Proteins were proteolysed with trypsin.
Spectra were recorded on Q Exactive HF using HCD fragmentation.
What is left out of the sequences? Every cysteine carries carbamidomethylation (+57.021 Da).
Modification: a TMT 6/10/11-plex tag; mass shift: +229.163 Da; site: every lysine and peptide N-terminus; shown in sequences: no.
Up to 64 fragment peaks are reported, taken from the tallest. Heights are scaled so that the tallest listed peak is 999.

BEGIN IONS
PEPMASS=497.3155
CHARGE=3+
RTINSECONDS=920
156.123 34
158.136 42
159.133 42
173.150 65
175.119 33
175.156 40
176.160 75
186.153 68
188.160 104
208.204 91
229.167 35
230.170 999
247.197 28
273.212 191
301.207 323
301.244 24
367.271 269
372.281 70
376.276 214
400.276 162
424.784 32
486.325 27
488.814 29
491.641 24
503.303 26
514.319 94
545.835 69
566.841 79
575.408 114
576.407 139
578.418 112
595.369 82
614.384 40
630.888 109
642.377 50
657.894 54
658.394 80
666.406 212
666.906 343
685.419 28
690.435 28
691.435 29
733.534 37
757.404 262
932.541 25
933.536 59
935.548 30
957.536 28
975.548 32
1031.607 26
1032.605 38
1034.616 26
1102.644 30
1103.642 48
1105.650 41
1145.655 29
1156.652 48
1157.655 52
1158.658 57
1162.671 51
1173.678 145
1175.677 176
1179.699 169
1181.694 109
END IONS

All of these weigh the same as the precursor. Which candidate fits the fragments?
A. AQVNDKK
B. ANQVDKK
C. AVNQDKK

Answer: C
Totals of matched b and y ions: 8 for A, 8 for B and 12 for C.

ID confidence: near certain
Identified fragments: cleaved tag 230.170; a1 273.212; b1 301.207; y2 2+ 367.271; a2 372.281; y1 376.276; b2 400.276; y3 2+ 424.784; a3 486.325; y4 2+ 488.814; precursor-NH3 3+ 491.641; b3 514.319; y5 2+ 545.835; y6 2+ 595.369; a4 614.384; b4 642.377; y2 733.534; b5 757.404